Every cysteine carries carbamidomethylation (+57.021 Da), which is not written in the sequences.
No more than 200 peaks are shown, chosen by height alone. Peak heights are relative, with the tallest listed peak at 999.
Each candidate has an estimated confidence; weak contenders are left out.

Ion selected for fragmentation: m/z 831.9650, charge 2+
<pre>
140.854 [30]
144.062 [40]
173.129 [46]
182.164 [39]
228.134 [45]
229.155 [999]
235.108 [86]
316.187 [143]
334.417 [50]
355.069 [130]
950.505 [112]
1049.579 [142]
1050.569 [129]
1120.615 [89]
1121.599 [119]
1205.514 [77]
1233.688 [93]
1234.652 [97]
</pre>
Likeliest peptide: DFQPVLHLVALNSPL [fairly high, 90%]
Molecular formula: C78H123N19O21 | Calculated monoisotopic mass: 1661.9141 Da | Intensity explained: 69% | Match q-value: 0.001 | Protein: Collagen alpha-1(XVIII) chain (COL18A1, P39060) | Organism: Homo sapiens | Measured neutral mass: 1661.915 Da | Specificity: one end was not made by the enzyme
Interpreted peaks: 229.155 [y2], 316.187 [y3], 1049.579 [b9], 950.505 [b8], 1233.688 [b11], 1120.615 [b10], 235.108 [a2], 228.134 [int LN]

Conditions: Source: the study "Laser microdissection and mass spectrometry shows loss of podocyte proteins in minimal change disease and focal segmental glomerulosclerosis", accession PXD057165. The sample was obtained from Homo sapiens. FFPE kidney sections on PEN slides, deparaffinized; glomeruli laser-microdissected; proteins extracted by heating at 98°C in Tris/zwittergent, reduced with TCEP, alkylated with iodoacetamide, digested with trypsin/LysC; label-free LC-MS/MS on Q Exactive. Conditions of this sample: material: kidney glomeruli (laser-microdissected, FFPE biopsy); clinical group: minimal change disease. enzyme=trypsin. The spectra were recorded on Q Exactive.